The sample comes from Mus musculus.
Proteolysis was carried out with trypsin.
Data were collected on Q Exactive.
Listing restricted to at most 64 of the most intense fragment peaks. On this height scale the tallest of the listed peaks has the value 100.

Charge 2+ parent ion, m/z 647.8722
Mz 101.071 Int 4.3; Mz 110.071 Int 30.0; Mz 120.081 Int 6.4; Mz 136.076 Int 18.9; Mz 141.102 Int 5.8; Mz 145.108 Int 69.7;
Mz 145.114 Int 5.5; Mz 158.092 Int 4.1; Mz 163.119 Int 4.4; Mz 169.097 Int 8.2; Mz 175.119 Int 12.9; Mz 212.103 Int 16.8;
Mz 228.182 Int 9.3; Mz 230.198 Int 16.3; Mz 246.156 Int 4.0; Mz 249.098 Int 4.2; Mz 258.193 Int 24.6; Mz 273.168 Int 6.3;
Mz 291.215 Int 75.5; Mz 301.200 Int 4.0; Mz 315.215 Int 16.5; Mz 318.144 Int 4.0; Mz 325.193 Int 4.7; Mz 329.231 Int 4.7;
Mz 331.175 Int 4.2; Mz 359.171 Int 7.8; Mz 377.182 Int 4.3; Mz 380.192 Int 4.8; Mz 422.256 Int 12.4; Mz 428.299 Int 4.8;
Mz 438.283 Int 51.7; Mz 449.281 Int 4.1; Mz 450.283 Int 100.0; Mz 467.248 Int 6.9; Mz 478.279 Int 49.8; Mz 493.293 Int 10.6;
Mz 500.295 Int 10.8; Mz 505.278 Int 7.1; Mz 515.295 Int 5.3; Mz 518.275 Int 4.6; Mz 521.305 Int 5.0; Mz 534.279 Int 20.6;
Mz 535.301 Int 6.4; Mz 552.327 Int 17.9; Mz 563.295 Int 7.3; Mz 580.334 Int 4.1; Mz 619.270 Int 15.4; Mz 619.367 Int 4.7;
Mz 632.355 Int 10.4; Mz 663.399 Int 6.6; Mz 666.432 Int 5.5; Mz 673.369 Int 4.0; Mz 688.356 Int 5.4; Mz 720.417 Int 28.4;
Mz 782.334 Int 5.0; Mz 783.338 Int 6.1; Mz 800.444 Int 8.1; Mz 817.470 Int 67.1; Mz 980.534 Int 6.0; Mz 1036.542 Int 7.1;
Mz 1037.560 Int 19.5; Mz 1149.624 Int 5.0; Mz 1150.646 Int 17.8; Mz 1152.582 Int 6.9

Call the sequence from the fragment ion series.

Precursor at m/z 647.8722 and 2+, hence neutral mass 1293.730 Da.

The y series is read from the C-terminus and starts from water plus a proton (19.018):
y1 291.215: +272.197 = K(+144.10)
y2 438.283: +147.068 = F
y3 552.327: +114.044 = N
y5 720.417: +168.090 = a gap, perhaps A + P
y6 817.470: +97.053 = P
y7 980.534: +163.064 = Y
y8 1037.560: +57.026 = G
What remains between the final y ion and the whole peptide (MH+)? 257.18 = L/I with the terminal +144.10

In the b series, reading runs from the N-terminus and begins at a proton (1.007):
b1 258.193: +257.186 = L/I with the terminal +144.10
b2 315.215: +57.022 = G
b3 478.279: +163.064 = Y

What the steps support is [iTRAQ4plex]-LGYP(168.090 Da)NFK[iTRAQ4plex]; they leave the rest open. L is written for L/I.

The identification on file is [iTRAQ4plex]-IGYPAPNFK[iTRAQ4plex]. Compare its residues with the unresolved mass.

The gap of 168.090 is AP, calculated 168.090.
Peptide mass: 1293.732 Da (calculated).

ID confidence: firm
Peak identities: 120.081 is immonium F, 136.076 is immonium Y, 141.102 is PA-CO internal, 145.108 is whole tag, 169.097 is PA internal, 212.103 is PN internal, 230.198 is a1, 258.193 is b1, 291.215 is y1, 315.215 is b2, 318.144 is GYP internal, 325.193 is y4++, 359.171 is PNF internal, 380.192 is PAPN internal, 438.283 is y2, 450.283 is a3, 478.279 is b3, 535.301 is y3-NH3, 552.327 is y3, 632.355 is y4-NH3, 720.417 is y5, 800.444 is y6-NH3, 817.470 is y6, 980.534 is y7, 1037.560 is y8